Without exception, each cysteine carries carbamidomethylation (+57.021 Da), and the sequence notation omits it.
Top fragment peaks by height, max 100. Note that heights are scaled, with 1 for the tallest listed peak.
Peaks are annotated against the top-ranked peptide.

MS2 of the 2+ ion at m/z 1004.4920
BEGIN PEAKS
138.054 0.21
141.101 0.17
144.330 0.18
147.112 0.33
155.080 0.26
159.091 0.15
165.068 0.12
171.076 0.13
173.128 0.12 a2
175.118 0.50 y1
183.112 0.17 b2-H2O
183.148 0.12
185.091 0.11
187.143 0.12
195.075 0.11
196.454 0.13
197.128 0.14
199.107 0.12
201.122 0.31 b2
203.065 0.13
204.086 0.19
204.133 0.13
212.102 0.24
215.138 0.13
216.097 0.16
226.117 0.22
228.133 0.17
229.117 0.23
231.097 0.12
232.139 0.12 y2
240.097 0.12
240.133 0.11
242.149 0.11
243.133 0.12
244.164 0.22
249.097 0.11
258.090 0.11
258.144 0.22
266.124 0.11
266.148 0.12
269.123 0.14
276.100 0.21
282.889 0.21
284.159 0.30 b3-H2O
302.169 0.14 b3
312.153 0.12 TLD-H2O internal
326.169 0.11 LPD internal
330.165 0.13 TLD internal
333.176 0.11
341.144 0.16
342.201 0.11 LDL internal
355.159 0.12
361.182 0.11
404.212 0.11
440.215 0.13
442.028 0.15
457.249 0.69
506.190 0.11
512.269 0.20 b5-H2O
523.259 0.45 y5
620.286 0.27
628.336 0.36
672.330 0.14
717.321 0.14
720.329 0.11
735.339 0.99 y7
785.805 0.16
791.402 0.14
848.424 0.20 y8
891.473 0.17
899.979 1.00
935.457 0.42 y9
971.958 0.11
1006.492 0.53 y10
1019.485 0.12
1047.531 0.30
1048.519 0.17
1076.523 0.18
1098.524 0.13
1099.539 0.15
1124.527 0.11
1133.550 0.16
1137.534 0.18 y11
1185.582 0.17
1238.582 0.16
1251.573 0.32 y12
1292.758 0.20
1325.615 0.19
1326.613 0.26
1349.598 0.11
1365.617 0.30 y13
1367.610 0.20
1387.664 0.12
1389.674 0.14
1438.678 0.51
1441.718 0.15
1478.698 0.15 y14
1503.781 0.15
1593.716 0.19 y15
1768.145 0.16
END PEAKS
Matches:
* LSTLDLNNMASLPDGSFGR, very strong
Molecular formula: C85H138N24O30S
Theoretical neutral mass: 2006.9731 Da
Bond coverage: 14 of 18
Neutral mass: 2006.969 Da
Residues whose order the peaks leave open: L1-S2, P13-D14, G15-F17

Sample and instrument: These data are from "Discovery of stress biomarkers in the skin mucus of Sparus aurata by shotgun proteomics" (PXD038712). Organism: Sparus aurata. Recorded for this sample: material: skin mucus; treatment: hypoxia. The digestion used trypsin. What were the spectra measured on? Q Exactive.